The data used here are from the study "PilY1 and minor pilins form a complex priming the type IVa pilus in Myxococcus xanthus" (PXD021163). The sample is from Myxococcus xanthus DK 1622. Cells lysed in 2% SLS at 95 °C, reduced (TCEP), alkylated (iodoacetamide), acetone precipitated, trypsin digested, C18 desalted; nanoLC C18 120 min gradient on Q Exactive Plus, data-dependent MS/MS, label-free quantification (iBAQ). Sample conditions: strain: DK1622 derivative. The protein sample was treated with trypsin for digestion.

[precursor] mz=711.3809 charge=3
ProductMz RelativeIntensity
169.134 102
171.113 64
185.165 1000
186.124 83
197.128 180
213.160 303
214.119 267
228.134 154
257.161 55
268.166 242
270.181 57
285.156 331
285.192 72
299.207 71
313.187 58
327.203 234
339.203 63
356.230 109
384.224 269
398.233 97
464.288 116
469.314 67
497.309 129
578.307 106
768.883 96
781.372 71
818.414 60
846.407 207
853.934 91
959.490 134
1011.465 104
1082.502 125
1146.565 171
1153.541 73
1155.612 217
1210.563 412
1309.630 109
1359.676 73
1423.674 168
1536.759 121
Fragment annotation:
y6: 781.372
y8 +TE: 1011.465
y9 +A: 1082.502
y10 +A: 1153.541
y11 +G: 1210.563
y12 +V: 1309.630
y13 +N: 1423.674
y14 +I: 1536.759
y14²⁺: 768.883
y15²⁺ +V: 818.414
y16²⁺ +A: 853.934
b2 +LV: 213.160
b3 +G: 270.181
b4 +G: 327.203
b6 +VA: 497.309
y11-CH4SO: 1146.565
y13-CH4SO: 1359.676
a2: 185.165
a4: 299.207
a6: 469.314
int(VA): 171.113
int(NV-CO): 186.124
int(NV): 214.119
int(IN): 228.134
int(GGVA): 285.156
int(VGGV): 313.187
int(INVG): 384.224
Plausible peptides:
1. LVGGVAVINVGAATETEM[Oxidation]KEK | confident, 99%
Modified residues: oxidation on M18 | Elemental formula: C91H158N24O32S | Error: +0.7 ppm | Intensity explained: 74% | Cleavages seen: 13 of 20